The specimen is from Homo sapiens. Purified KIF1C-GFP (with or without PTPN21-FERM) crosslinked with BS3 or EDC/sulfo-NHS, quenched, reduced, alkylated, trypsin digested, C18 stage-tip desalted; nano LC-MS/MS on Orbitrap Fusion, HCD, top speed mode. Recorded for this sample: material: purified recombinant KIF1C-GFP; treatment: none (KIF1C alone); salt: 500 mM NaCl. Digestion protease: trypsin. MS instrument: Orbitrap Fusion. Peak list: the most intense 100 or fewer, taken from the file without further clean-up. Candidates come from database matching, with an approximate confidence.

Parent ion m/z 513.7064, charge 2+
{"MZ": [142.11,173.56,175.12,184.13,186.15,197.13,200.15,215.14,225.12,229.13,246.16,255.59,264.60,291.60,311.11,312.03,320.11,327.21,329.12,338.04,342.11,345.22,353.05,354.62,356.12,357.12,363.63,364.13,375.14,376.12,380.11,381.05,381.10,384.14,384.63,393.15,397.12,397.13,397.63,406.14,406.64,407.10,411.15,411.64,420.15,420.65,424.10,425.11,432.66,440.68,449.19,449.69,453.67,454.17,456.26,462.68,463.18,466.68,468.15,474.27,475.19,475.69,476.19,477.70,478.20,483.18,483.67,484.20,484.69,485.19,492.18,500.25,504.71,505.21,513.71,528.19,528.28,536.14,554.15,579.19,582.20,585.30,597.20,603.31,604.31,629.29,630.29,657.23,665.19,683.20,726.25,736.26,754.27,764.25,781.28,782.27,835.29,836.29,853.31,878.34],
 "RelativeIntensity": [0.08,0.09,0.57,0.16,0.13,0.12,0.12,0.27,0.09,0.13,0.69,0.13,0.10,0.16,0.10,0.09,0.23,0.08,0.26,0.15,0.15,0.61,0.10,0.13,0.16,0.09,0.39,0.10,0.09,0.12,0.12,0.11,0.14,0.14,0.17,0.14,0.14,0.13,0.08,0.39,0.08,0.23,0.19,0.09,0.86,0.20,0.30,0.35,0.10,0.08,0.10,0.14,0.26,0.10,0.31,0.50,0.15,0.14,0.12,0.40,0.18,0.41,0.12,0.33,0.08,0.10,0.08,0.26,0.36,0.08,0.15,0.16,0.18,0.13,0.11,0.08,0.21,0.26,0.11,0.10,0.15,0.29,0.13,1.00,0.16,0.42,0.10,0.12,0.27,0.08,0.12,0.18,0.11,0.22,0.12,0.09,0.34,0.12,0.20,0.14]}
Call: ELQEEVAR with an iron(III) ion in place of three protons (+52.911 Da) (unlocalised)
Posterior probability: 90%
Alternatives: none in contention
Fragment assignments: y1+ = 175.12, y2-NH3+ = 229.13, y2+ = 246.16, y3-H2O+ = 327.21, y3+ = 345.22, b3+ = 424.10, y4-H2O+ = 456.26, y4+ = 474.27, y5-H2O+ = 585.30, y5+ = 603.31, y5+ iso1 = 604.31